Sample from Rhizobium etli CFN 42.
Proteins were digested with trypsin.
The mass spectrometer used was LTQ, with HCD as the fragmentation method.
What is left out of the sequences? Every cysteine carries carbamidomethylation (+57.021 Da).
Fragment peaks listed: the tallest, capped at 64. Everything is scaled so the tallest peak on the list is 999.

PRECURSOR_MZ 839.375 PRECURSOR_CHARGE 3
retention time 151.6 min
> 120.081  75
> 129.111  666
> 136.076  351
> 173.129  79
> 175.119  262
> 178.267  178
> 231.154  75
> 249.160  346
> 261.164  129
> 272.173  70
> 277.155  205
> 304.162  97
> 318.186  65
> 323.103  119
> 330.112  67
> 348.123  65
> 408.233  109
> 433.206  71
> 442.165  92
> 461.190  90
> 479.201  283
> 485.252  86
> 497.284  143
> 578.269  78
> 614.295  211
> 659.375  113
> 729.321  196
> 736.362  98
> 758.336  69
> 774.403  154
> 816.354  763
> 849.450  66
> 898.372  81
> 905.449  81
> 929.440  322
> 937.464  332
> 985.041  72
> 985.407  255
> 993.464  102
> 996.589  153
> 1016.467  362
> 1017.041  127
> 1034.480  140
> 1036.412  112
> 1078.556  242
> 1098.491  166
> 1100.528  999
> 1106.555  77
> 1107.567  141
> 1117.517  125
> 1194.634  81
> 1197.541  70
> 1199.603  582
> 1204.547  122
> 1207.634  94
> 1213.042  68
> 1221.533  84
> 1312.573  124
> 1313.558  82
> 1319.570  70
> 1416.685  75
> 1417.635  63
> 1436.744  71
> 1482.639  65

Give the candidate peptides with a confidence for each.
LYMFNHVEYDSTSLSDEYFR
Certainty: 99%
Alternative assignments: none found

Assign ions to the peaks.
120.081 → imm. F
136.076 → imm. Y
175.119 → y1+
249.160 → a2+
277.155 → b2+
485.252 → y3+
614.295 → y4+
729.321 → y5+
816.354 → y6+
929.440 → y7+
1016.467 → y8+
1034.480 → b8+
1117.517 → y9+
1197.541 → b9+
1204.547 → y10+
1312.573 → b10+
1319.570 → y11+
1482.639 → y12+

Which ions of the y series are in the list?
y1, y3, y4, y5, y6, y7, y8, y9, y10, y11 and y12.